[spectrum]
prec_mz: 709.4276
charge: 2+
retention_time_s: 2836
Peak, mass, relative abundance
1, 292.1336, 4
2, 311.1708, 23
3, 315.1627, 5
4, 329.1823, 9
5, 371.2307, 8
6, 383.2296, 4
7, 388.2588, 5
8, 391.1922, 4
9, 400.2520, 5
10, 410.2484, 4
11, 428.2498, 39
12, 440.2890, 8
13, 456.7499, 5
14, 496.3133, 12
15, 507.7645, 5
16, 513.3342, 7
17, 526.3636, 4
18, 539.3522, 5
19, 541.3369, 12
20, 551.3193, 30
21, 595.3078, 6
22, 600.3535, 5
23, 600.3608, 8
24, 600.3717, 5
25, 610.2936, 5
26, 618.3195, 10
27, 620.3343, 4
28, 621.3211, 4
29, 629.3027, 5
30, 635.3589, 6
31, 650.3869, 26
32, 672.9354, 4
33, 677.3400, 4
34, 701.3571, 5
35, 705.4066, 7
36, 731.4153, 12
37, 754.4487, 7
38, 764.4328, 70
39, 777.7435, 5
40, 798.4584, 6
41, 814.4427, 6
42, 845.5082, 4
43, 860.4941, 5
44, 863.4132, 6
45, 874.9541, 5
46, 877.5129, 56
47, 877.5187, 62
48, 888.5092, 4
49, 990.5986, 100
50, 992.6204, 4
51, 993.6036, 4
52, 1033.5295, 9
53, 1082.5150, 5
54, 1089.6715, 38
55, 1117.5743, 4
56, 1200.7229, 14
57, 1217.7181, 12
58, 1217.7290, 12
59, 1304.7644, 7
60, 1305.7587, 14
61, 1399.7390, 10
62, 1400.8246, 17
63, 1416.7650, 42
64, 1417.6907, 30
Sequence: LSQVILNVYQLK
P(correct): 0.99
Other possibilities: none close
Modified residues: none
Elemental formula: C66H112N16O18
Error: +4.6 ppm
Matched intensity: 52%
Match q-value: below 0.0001
Protein match: Arginine--tRNA ligase (argS, A0A3M7TKI0)
Taxon: Chryseobacterium nematophagum
Precursor neutral mass: 1416.841 Da
Assignments: {"y3+": 388.2588, "y4+": 551.3193, "y5+": 650.3869, "y6+": 764.4328, "y7+": 877.5129, "y8+": 990.5986, "y9+": 1089.6715, "y10+": 1217.7290, "y11+": 1304.7644, "b3+": 329.1823, "b4+": 428.2498, "b5+": 541.3369, "y3-NH3+": 371.2307, "y7-NH3+": 860.4941, "b3-H2O+": 311.1708, "int(VILN)": 440.2890}

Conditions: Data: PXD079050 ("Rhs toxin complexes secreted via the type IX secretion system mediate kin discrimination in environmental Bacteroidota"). Sample: Chryseobacterium nematophagum. Experimental condition: material: culture supernatant (secreted proteins); time: overnight culture; extract: TCA precipitation. Proteolysis was carried out with trypsin. Instrument | timsTOF HT.